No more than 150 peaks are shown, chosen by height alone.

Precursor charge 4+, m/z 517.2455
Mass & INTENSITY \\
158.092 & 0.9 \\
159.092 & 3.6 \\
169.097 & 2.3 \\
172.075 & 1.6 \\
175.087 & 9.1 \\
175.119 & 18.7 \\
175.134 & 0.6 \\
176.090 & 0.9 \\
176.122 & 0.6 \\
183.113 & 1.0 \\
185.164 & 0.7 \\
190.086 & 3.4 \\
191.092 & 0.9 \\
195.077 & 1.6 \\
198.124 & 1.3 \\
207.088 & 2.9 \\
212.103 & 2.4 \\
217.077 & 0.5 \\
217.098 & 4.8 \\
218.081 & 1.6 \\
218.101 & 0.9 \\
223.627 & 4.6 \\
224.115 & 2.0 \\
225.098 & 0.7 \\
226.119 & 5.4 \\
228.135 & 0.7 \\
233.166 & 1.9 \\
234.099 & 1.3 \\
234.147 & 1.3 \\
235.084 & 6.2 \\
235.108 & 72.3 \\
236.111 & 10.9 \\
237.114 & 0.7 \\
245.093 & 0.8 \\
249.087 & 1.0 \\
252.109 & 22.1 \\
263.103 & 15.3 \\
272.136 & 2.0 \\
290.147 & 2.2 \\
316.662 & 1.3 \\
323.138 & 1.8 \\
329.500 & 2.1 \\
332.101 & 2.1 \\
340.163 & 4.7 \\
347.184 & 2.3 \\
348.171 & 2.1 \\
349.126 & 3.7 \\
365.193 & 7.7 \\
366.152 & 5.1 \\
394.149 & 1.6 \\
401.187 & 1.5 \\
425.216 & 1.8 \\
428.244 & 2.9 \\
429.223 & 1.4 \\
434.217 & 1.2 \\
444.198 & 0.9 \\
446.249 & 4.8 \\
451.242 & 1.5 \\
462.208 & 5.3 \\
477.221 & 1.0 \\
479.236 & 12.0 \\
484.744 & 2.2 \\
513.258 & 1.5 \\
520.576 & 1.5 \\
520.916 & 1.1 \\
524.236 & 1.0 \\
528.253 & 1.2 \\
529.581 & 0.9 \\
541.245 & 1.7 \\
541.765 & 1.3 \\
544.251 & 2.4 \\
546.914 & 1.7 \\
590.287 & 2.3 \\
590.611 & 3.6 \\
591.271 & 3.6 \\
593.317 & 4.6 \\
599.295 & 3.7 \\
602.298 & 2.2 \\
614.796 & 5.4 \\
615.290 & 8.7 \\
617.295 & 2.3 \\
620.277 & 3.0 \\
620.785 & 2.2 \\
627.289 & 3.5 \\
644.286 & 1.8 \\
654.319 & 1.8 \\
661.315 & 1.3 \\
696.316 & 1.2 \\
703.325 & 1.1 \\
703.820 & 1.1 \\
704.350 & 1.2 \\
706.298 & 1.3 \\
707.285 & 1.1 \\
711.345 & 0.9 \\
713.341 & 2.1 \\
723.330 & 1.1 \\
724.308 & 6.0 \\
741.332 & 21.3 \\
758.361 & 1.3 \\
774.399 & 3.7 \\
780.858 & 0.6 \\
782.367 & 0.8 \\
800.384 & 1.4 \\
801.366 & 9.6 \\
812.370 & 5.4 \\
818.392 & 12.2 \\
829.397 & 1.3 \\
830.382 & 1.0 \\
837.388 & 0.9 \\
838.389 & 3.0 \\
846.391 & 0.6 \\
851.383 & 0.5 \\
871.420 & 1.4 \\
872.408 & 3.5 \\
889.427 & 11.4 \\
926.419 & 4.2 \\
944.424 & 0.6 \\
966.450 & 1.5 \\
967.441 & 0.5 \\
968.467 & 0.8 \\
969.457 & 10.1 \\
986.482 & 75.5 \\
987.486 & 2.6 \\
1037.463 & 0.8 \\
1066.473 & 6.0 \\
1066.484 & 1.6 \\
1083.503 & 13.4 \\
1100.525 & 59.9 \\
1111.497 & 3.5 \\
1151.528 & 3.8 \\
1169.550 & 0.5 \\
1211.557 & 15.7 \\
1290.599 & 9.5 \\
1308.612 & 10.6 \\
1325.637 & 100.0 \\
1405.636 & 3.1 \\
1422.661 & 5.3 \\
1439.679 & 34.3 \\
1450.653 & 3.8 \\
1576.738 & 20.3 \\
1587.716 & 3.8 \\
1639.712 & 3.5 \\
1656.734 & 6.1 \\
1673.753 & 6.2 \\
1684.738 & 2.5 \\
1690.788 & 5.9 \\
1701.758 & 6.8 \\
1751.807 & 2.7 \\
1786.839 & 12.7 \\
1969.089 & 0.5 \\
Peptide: DFLNHNPQNPAWADRDR - 0.99
Mods: none | Chemical formula: C89H128N30O28 | Intensity explained: 78% | Cleavages seen: 14 of 16 | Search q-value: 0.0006 | Precursor neutral mass: 2064.953 Da | Stretches of unproven order: D1-F2, A13-D14
Peak assignments:
- 175.12: y1 +R
- 290.15: y2 +D
- 446.25: y3 +R
- 223.63: y3^2
- 316.66: y5^2 +AD
- 818.39: y6 +W
- 889.43: y7 +A
- 986.48: y8 +P
- 329.50: y8^3
- 1100.53: y9 +N
- 614.80: y10^2 +Q
- 1325.64: y11 +P
- 1439.68: y12 +N
- 1576.74: y13 +H
- 1690.79: y14 +N
- 263.10: b2 +DF
- 627.29: b5 +LNH
- 741.33: b6 +N
- 838.39: b7 +P
- 966.45: b8 +Q
- 158.09: y1-17
- 272.14: y2-18
- 429.22: y3-17
- 544.25: y4-17
- 615.29: y5-17
- 800.38: y6-18
- 801.37: y6-17
- 401.19: y6-17^2
- 871.42: y7-18
- 872.41: y7-17
- 968.47: y8-18
- 969.46: y8-17
- 484.74: y8-18^2
- 1083.50: y9-17
- 541.77: y9-18^2
- 1211.56: y10-17
- 1308.61: y11-17
- 654.32: y11-18^2
- 1422.66: y12-17
- 711.35: y12-18^2
- 1673.75: y14-17
- 837.39: y14-17^2
- 1786.84: y15-17
- 245.09: b2-18
- 724.31: b6-17
- 235.11: a2
- 599.30: a5
- 713.34: a6
- 169.10: PA internal
- 198.12: PQ-28 internal
- 212.10: NP internal
- 224.12: NH-28 internal
- 226.12: PQ internal
- 228.14: LN internal
- 252.11: NH internal
- 340.16: NPQ internal
- 365.19: LNH internal
- 366.15: NHN internal
- 477.22: HNPQ internal
- 479.24: LNHN internal
- 541.25: PAWAD internal
- 159.09: imm W
- 176.12: y1+i
- 236.11: a2+i
- 237.11: a2+2i
- 987.49: y8+i

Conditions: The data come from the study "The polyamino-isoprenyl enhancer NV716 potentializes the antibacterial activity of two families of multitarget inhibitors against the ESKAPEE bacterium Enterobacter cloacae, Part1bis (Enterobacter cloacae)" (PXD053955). Sample: Enterobacter cloacae. Conditions of this sample: strain: ATCC 23355; material: cell lysate; extract: streptavidin enrichment of click-labelled proteins. The protein sample was treated with trypsin for digestion. Tandem mass spectra were obtained on Q Exactive Plus. Fragments with a clear isotope pattern were recalculated as singly charged ions.